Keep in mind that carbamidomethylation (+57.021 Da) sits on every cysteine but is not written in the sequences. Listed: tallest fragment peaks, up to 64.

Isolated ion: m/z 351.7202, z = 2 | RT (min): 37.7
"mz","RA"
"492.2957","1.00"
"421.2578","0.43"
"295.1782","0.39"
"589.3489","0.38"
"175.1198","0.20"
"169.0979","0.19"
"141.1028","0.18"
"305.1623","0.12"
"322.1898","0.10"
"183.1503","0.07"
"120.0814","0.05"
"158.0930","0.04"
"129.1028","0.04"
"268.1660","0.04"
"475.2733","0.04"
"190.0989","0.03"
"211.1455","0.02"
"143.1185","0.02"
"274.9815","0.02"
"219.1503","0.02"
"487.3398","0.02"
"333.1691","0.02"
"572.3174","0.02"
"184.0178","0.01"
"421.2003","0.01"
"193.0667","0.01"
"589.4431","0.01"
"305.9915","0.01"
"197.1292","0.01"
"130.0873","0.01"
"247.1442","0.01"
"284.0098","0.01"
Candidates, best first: {"LPAVFR": "favoured, 80%", "IPAVFR": "outside chance, 15%"}
The I/L forms fit the peaks equally well.
What each peak is for the first candidate:
120.0814 F immonium
141.1028 int(PA-28)
158.0930 y1-17
169.0979 int(PA)
175.1198 y1
183.1503 a2
211.1455 b2
219.1503 int(VF-28)
247.1442 int(VF)
268.1660 int(PAV)
295.1782 y5^2
305.1623 y2-17
322.1898 y2
421.2578 y3
475.2733 y4-17
492.2957 y4
572.3174 y5-17
589.3489 y5

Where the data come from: The origin of the sample is Homo sapiens. Protease for the digest: trypsin. MS2 fragmentation method: HCD.